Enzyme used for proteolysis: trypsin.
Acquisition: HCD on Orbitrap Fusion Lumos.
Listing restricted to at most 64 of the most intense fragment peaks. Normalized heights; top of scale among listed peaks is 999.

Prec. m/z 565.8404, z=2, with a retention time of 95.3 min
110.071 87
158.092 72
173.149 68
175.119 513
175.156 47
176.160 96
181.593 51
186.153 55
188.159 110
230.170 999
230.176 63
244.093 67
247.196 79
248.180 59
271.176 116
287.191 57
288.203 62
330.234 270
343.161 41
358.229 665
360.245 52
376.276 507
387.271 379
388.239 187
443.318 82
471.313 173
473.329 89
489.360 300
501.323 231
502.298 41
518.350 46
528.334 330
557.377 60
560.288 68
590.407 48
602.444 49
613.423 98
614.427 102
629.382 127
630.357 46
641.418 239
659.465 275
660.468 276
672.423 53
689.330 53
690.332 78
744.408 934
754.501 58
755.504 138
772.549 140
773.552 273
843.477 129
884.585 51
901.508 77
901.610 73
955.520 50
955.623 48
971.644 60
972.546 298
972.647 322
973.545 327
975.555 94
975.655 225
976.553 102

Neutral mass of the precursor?
M = (m/z − 1.00728) × 2 = 1129.666 Da.

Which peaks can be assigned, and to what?
175.12: y1 | 288.20: y2 | 387.27: y3 | 502.30: y4 | 630.36: y5 | 287.19: b1 | 388.24: b2 | 501.32: b3 | 629.38: b4 | 744.41: b5 | 843.48: b6 | 158.09: y1-NH3 | 271.18: y2-NH3 | 360.25: a2 | 473.33: a3 | 343.16: int(QDV) | 230.17: intact tag

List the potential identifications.
[TMT6plex]-GTIQDVLR (0.99)

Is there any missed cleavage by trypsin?
Count: 0.

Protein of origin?
Adaptor related protein complex 2 subunit alpha 2 (AP2A2, A0A5G2R890), residues 688 to 695 (other genes whose proteins hold it: 24).